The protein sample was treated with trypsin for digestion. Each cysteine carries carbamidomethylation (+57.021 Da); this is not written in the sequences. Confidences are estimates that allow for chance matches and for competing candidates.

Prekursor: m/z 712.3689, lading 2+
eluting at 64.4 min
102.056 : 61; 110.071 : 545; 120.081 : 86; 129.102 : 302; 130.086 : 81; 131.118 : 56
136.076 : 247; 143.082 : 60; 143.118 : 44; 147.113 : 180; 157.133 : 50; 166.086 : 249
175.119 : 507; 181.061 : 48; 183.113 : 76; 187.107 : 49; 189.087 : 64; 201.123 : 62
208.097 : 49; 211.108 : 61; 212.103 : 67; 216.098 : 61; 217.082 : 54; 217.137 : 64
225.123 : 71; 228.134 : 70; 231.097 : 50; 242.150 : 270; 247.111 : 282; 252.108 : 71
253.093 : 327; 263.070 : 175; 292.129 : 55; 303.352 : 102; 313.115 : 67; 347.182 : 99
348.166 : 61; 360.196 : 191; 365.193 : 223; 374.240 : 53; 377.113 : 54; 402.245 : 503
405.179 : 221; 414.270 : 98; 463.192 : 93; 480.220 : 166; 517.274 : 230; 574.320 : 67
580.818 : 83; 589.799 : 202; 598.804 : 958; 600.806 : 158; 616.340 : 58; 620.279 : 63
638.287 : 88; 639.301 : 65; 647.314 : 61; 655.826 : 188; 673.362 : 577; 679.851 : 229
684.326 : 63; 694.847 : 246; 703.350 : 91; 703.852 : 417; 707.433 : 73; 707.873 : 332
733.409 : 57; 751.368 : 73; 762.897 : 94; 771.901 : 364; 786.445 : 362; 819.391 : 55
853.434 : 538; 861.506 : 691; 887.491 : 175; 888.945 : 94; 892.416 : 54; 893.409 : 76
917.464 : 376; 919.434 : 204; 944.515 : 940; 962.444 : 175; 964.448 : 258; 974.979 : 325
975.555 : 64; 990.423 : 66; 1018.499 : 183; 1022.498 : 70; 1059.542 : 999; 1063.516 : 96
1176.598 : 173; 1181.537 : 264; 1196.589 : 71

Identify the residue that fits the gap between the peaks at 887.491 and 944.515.
Difference 57.024, in line with glycine (G) (residue mass 57.021).

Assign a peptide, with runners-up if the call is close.
INHDGTIGVDLNR
Confidence: 99%
Other contenders: nothing close

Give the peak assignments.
{"y(1)+ +R": 175.119, "y(3)+ +LN": 402.245, "y(4)+ +D": 517.274, "y(5)+ +V": 616.340, "y(6)+ +G": 673.362, "y(7)+ +I": 786.445, "y(8)+ +T": 887.491, "y(9)+ +G": 944.515, "y(10)+ +D": 1059.542, "y(11)++ +H": 598.804, "y(12)++ +N": 655.826, "b(2)+ +IN": 228.134, "b(3)+ +H": 365.193, "b(4)+ +D": 480.220, "b(6)+ +GT": 638.287, "b(7)+ +I": 751.368, "b(10)+ +GVD": 1022.498, "y(11)-H2O++": 589.799, "y(12)-NH3++": 647.314, "b(2)-NH3+": 211.108, "b(3)-H2O+": 347.182, "b(3)-NH3+": 348.166, "b(4)-NH3+": 463.192, "b(6)-H2O+": 620.279, "precursor-NH3++": 703.852, "internal-NH": 252.108, "internal-HD": 253.093, "immonium H": 110.071}